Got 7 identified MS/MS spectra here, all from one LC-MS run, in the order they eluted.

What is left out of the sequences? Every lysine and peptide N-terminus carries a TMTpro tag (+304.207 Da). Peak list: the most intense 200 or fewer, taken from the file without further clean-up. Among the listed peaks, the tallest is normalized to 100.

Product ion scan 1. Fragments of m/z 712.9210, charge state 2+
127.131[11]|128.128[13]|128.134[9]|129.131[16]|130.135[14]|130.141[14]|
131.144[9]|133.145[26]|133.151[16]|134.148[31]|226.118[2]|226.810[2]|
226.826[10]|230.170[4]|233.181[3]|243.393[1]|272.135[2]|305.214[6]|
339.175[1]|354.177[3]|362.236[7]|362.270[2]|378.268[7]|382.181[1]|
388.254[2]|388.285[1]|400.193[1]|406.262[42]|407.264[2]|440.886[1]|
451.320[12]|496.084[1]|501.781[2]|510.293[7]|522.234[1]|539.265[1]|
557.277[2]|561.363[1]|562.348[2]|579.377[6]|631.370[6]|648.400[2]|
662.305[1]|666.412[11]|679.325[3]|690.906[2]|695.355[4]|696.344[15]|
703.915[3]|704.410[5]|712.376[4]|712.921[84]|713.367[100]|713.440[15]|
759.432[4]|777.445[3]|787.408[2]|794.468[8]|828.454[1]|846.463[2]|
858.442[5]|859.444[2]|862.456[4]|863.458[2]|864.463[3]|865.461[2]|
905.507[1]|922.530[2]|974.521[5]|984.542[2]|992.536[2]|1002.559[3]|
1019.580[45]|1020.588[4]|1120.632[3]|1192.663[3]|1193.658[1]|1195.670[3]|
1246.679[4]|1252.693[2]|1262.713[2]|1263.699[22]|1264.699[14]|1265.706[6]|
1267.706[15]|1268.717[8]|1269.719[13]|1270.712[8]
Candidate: TPQQSQK (99%)
Monoisotopic mass: 1423.8280 Da; Error: -0.4 ppm; Intensity explained: 58%; Bond coverage: 6 of 6
Explained peaks: reporter ion 127.131, reporter ion 128.128, reporter ion 128.134, reporter ion 129.131, reporter ion 130.135, reporter ion 130.141, reporter ion 131.144, reporter ion 133.145, reporter ion 133.151, reporter ion 134.148, int(PQ) 226.118, intact tag 305.214, int(PQQ) 354.177, a1 378.268, b1 406.262, b1 iso1 407.264, y1 451.320, y6-NH3++ 501.781, y6++ 510.293, y2-NH3 562.348, y2 579.377, b3 631.370, y3-H2O 648.400, y3 666.412, precursor-H2O++ 703.915, precursor-NH3++ 704.410, precursor++ 712.921, b4 759.432, y4-NH3 777.445, y4 794.468, b5-H2O 828.454, b5 846.463, y5-NH3 905.507, y5 922.530, b6 974.521, y6-NH3 1002.559, y6 1019.580, y6 iso1 1020.588

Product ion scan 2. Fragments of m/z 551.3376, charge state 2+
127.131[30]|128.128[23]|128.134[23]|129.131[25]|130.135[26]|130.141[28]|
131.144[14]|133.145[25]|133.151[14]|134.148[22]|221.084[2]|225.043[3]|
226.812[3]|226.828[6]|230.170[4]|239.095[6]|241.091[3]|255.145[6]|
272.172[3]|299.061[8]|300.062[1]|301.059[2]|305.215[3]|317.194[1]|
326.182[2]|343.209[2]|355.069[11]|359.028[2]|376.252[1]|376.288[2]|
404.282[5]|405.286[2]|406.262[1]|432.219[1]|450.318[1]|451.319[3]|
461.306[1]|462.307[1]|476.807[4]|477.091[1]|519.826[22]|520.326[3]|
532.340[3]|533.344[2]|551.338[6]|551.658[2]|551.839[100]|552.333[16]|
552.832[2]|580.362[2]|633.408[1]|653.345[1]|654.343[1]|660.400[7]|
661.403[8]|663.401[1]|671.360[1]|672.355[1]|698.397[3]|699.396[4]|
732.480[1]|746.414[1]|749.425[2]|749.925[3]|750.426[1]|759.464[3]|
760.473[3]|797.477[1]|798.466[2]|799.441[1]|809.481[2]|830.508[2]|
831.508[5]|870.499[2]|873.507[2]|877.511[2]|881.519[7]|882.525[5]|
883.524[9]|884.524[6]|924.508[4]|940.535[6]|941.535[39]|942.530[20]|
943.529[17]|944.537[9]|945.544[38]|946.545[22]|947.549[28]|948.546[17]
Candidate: VGAQVAPR (90%)
Monoisotopic mass: 1100.6627 Da; Error: -1.8 ppm; Intensity explained: 37%; Bond coverage: 6 of 7
Explained peaks: reporter ion 127.131, reporter ion 128.128, reporter ion 128.134, reporter ion 129.131, reporter ion 130.135, reporter ion 130.141, reporter ion 131.144, reporter ion 133.145, reporter ion 133.151, reporter ion 134.148, y2-NH3 255.145, y2 272.172, intact tag 305.215, y3-NH3 326.182, y3 343.209, a1 376.288, b1 404.282, b1 iso1 405.286, b2 461.306, b2 iso1 462.307, b3 532.340, b3 iso1 533.344, precursor++ 551.338, b4 660.400, y7 698.397, b5 759.464, b6 830.508

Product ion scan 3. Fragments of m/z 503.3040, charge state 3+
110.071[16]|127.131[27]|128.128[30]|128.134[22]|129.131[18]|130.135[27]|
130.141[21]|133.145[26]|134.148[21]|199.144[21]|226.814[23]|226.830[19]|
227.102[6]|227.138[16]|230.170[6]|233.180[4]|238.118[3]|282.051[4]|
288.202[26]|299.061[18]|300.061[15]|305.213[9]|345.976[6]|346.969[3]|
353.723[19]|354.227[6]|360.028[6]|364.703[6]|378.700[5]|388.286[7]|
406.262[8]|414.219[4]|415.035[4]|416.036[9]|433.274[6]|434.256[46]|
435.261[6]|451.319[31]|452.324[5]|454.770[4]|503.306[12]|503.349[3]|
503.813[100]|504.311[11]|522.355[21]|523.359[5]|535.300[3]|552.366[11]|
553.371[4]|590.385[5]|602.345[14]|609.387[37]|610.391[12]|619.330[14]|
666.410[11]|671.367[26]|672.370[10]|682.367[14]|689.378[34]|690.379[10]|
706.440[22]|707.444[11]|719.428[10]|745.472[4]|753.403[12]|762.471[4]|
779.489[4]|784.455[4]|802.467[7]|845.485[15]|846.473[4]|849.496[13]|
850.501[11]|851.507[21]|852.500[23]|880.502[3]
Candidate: EPASIPSAK (99%)
Monoisotopic mass: 1506.8903 Da; Error: -0.1 ppm; Intensity explained: 51%; Bond coverage: 7 of 8
Explained peaks: reporter ion 127.131, reporter ion 128.128, reporter ion 128.134, reporter ion 129.131, reporter ion 130.135, reporter ion 130.141, reporter ion 133.145, reporter ion 134.148, intact tag 305.213, y4++ 353.723, y4++ iso1 354.227, a1 406.262, b1 434.256, b1 iso1 435.261, y1 451.319, y1 iso1 452.324, precursor+++ 503.306, y2 522.355, y2 iso1 523.359, b3 602.345, y3 609.387, y3 iso1 610.391, b4-H2O 671.367, b4-H2O iso1 672.370, b4 689.378, b4 iso1 690.379, y4 706.440, y4 iso1 707.444, b5-H2O 784.455, b5 802.467

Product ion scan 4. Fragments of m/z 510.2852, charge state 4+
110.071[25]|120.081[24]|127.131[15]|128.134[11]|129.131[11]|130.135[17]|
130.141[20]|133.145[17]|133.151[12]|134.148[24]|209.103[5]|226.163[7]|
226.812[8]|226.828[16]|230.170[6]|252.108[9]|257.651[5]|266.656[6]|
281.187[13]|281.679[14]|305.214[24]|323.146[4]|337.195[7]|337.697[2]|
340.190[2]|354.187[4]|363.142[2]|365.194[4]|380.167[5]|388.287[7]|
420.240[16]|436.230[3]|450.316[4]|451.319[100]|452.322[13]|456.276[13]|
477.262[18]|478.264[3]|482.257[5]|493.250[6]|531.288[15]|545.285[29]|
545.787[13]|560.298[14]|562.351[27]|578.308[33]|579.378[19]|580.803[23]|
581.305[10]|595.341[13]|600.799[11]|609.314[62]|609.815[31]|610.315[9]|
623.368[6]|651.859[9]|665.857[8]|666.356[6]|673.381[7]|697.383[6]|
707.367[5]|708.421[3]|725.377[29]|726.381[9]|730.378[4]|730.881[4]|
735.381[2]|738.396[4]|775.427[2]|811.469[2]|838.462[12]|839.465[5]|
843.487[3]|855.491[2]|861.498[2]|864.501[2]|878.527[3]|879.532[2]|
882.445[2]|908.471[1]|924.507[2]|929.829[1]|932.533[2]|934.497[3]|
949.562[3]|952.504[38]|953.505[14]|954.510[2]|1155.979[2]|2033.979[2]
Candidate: DGTFINHAGLEQK (99%)
Monoisotopic mass: 2037.1140 Da; Error: -1.1 ppm; Intensity explained: 82%; Bond coverage: 12 of 12
Explained peaks: imm. H 110.071, imm. F 120.081, reporter ion 127.131, reporter ion 128.134, reporter ion 129.131, reporter ion 130.135, reporter ion 130.141, reporter ion 133.145, reporter ion 133.151, reporter ion 134.148, int(HA) 209.103, y1++ 226.163, int(NH) 252.108, y2-NH3++ 281.679, intact tag 305.214, int(NHA) 323.146, int(INH) 365.194, int(NHAG) 380.167, b1 420.240, int(INHA) 436.230, y1 451.319, y1 iso1 452.322, b2 477.262, b2 iso1 478.264, b7++ 545.285, b7++ iso1 545.787, b3-H2O 560.298, y2-NH3 562.351, b3 578.308, y2 579.378, b8++ 580.803, b8++ iso1 581.305, b9-NH3++ 600.799, b9++ 609.314, b9++ iso1 609.815, b9++ iso2 610.315, b10++ 665.857, b10++ iso1 666.356, a4 697.383, b4-H2O 707.367, y3 708.421, b4 725.377, b4 iso1 726.381, b11++ 730.378, b11++ iso1 730.881, b5 838.462, b5 iso1 839.465, y5-NH3 861.498, y5 878.527, y5 iso1 879.532, a6 924.507, y6-NH3 932.533, b6-H2O 934.497, y6 949.562, b6 952.504, b6 iso1 953.505, b6 iso2 954.510

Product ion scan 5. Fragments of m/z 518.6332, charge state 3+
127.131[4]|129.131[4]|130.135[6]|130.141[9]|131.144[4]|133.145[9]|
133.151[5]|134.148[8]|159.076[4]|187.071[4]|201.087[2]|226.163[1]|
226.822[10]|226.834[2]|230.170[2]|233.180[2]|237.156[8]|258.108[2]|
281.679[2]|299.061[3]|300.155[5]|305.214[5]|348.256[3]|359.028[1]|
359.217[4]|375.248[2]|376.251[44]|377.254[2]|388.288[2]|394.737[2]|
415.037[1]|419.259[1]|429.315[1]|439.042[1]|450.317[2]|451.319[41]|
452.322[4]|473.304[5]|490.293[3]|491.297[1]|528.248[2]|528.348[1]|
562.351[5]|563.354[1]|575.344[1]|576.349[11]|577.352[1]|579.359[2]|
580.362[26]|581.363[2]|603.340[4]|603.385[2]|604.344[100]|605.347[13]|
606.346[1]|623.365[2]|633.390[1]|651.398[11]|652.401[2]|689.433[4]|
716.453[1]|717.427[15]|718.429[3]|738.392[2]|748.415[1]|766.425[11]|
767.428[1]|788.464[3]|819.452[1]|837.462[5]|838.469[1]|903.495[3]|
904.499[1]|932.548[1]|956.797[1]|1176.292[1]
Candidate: APMIADAEK (99%)
Monoisotopic mass: 1552.8780 Da; Error: -0.2 ppm; Intensity explained: 86%; Bond coverage: 8 of 8
Explained peaks: reporter ion 127.131, reporter ion 129.131, reporter ion 130.135, reporter ion 130.141, reporter ion 131.144, reporter ion 133.145, reporter ion 133.151, reporter ion 134.148, int(AD-CO) 159.076, int(AD) 187.071, int(AE) 201.087, y1++ 226.163, int(ADA) 258.108, y2-H2O++ 281.679, int(IAD) 300.155, intact tag 305.214, a1 348.256, b1 376.251, b1 iso1 377.254, y1 451.319, y1 iso1 452.322, b2 473.304, int(PMIAD) 528.248, y2-H2O 562.351, y2-H2O iso1 563.354, a3 576.349, a3 iso1 577.352, y2 580.362, y2 iso1 581.363, b3 604.344, b3 iso1 605.347, b3 iso2 606.346, y3-H2O 633.390, y3 651.398, y3 iso1 652.401, a4 689.433, b4 717.427, b4 iso1 718.429, y4-H2O 748.415, y4 766.425, y4 iso1 767.428, b5 788.464, y5-H2O 819.452, y5 837.462, y5 iso1 838.469, b6 903.495, b6 iso1 904.499

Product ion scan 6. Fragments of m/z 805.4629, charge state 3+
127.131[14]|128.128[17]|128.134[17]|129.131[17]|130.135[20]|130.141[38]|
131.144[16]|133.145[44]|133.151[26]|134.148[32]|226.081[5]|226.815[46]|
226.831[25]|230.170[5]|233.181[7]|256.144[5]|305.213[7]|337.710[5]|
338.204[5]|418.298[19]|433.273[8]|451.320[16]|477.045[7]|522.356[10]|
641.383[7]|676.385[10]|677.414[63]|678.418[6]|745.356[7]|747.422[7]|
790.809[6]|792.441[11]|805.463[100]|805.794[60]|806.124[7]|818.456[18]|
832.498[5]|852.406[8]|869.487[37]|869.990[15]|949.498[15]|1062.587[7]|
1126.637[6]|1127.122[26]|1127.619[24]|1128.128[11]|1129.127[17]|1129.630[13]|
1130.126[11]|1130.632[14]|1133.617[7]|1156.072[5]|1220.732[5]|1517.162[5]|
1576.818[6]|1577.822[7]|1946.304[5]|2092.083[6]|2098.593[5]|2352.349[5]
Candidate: IEEAAMLAGKDPEK (99%)
Monoisotopic mass: 2413.3708 Da; Error: -1.6 ppm; Intensity explained: 67%; Bond coverage: 10 of 13
Explained peaks: reporter ion 127.131, reporter ion 128.128, reporter ion 128.134, reporter ion 129.131, reporter ion 130.135, reporter ion 130.141, reporter ion 131.144, reporter ion 133.145, reporter ion 133.151, reporter ion 134.148, intact tag 305.213, b1 418.298, y1 451.320, y6++ 641.383, b3 676.385, y3 677.414, y3 iso1 678.418, b4 747.422, y4 792.441, precursor+++ 805.463, precursor+++ iso1 805.794, precursor+++ iso2 806.124, b5 818.456, b11++ 869.487, b11++ iso1 869.990, b6 949.498, b7 1062.587, b8 1133.617

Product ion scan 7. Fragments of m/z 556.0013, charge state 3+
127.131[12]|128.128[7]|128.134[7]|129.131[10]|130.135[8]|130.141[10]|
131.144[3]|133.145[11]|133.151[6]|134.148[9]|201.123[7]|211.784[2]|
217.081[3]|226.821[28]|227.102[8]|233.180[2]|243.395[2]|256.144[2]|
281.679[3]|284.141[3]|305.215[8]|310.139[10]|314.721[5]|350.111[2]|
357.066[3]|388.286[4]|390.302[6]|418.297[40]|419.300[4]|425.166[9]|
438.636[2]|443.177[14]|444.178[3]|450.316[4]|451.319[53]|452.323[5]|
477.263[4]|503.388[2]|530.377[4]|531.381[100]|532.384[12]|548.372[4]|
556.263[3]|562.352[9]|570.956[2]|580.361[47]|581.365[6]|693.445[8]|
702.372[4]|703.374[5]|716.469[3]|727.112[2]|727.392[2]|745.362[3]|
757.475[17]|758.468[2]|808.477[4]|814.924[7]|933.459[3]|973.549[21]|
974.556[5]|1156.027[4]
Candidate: ILPETDLEK (99%)
Monoisotopic mass: 1664.9846 Da; Error: -1.5 ppm; Intensity explained: 78%; Bond coverage: 7 of 8
Explained peaks: reporter ion 127.131, reporter ion 128.128, reporter ion 128.134, reporter ion 129.131, reporter ion 130.135, reporter ion 130.141, reporter ion 131.144, reporter ion 133.145, reporter ion 133.151, reporter ion 134.148, int(TD) 217.081, int(PE) 227.102, y2-H2O++ 281.679, intact tag 305.215, a1 390.302, b1 418.297, b1 iso1 419.300, int(PETD) 443.177, int(PETD) iso1 444.178, y1 451.319, y1 iso1 452.323, a2 503.388, b2 531.381, b2 iso1 532.384, int(PETDL) 556.263, y2-H2O 562.352, y2 580.361, y2 iso1 581.365, y3 693.445, b4 757.475, y4 808.477, b6 973.549, b6 iso1 974.556

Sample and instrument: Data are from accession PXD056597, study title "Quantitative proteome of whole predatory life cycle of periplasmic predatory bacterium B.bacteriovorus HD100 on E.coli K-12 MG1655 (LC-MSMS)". This sample is of Bdellovibrio bacteriovorus HD100 origin. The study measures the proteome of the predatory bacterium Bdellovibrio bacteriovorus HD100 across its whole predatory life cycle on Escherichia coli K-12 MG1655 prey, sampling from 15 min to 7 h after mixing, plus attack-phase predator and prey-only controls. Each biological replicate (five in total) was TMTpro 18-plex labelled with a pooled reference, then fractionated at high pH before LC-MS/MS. Conditions of this sample: strain: HD100 and K-12 MG1655; material: cell pellet; genotype: wild type; medium: Ca/HEPES buffer. Proteolysis was carried out with trypsin. Run on Orbitrap Fusion Lumos.